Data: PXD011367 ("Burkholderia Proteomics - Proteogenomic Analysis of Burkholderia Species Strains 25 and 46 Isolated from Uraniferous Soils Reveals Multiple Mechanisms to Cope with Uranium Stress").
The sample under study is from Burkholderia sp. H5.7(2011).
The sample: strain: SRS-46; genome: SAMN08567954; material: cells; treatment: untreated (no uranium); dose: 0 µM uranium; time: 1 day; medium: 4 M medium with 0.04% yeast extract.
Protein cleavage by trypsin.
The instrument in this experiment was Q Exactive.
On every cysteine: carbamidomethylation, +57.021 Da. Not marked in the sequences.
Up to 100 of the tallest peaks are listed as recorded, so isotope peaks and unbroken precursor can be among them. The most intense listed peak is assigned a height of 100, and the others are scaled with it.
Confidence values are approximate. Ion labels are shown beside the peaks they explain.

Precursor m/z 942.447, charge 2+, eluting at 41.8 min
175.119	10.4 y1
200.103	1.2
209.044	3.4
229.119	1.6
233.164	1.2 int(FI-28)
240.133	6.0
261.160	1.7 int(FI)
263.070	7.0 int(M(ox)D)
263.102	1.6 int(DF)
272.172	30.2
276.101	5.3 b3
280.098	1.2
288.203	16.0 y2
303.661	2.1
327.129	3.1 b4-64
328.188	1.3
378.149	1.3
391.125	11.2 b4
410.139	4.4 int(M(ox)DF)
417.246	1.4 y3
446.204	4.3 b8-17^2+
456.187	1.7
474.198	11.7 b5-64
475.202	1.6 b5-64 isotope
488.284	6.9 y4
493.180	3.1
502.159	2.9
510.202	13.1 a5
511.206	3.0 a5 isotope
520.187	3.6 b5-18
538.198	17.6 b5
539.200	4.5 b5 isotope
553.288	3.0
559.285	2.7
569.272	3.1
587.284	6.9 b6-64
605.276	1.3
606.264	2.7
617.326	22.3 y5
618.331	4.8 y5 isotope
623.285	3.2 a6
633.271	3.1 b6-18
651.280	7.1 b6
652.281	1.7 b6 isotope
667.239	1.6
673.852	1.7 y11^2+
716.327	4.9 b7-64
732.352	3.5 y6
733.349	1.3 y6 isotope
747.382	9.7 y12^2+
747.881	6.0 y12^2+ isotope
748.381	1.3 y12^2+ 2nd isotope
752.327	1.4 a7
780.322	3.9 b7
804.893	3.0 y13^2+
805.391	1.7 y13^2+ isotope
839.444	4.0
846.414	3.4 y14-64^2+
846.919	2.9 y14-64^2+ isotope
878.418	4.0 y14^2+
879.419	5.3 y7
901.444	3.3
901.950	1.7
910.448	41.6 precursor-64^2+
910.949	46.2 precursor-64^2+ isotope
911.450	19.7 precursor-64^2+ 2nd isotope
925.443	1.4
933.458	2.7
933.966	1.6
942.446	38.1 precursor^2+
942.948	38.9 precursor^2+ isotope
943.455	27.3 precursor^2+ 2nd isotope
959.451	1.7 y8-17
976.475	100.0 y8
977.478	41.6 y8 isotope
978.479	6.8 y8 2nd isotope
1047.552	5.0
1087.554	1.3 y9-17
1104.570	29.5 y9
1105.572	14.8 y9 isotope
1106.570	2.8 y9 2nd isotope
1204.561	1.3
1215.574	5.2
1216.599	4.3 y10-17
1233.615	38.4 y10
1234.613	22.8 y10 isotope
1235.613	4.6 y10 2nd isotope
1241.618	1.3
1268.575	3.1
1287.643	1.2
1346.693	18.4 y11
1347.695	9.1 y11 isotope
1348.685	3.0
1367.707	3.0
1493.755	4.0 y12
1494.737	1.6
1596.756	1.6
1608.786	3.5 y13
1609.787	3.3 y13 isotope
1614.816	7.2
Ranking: {"GAM(ox)DFIEKPFDEAELR": 0.99}
Modifications: oxidation on M3
Elemental formula: C83H126N20O28S
Monoisotopic mass: 1882.8771 Da
Explained intensity: 86%
Backbone bonds with an ion: 14 of 15
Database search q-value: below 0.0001
From protein: Response regulator (styR, A0A095FFG9)
Position in protein: 107-122
Neutral mass: 1882.879 Da